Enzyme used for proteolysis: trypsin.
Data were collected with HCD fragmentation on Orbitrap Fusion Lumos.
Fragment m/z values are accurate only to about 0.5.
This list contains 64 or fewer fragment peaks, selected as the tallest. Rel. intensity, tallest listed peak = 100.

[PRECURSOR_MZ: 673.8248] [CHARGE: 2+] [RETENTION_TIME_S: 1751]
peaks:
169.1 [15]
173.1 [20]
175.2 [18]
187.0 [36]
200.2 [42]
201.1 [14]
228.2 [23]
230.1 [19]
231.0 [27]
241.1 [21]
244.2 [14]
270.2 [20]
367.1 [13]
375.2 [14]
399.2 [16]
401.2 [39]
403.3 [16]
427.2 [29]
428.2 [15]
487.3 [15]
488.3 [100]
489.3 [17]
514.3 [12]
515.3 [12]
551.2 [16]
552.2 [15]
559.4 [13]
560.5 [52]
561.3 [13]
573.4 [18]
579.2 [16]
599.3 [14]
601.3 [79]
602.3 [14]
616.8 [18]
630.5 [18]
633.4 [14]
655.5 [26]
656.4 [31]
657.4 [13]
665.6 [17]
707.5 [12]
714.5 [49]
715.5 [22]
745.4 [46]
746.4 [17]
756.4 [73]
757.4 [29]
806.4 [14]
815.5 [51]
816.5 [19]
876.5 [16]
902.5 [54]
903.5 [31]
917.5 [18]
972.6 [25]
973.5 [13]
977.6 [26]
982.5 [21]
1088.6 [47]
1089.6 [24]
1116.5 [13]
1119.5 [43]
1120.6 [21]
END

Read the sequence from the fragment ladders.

The precursor's neutral mass is 1345.635 Da, given m/z 673.8248 and charge 2+.

Start at 19.018 (water plus a proton) and follow the y series from the C-terminus:
y1 175.2: +156.2 = R
y3 401.2: +226.0 = a gap that could be E + P, or L/I + L/I
y4 488.3: +87.1 = S
y5 601.3: +113.0 = L/I
y6 714.5: +113.2 = L/I
y7 815.5: +101.0 = T
y8 902.5: +87.0 = S
y(n) 1088.6: +186.1 = a gap that could be W, or A + D, or E + G, or S + V
Mass difference, last y ion to MH+: 258.0 = a mass that would fit E + E

Partial sequence: [258.0 Da][186.1 Da]STLLS[226.0 Da]R. L = Leu or Ile.

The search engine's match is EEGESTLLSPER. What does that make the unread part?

EE weighs 258.085, for the gap of 258.0.
GE weighs 186.064, for the gap of 186.1.
PE weighs 226.095, for the gap of 226.0.
Its calculated mass is 1345.636 Da, and the precursor gives 1345.635.

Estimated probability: 99%
Peak identities:
y(1) 175.2
a(2) 231.0
b(2)-H2O 241.1
y(3) 401.2
b(4)-H2O 427.2
y(4) 488.3
y(4) isotope 489.3
y(5) 601.3
y(5) isotope 602.3
b(6) 633.4
y(6) 714.5
y(6) isotope 715.5
y(7) 815.5
y(7) isotope 816.5
y(8) 902.5
y(8) isotope 903.5
y(10) 1088.6
y(10) isotope 1089.6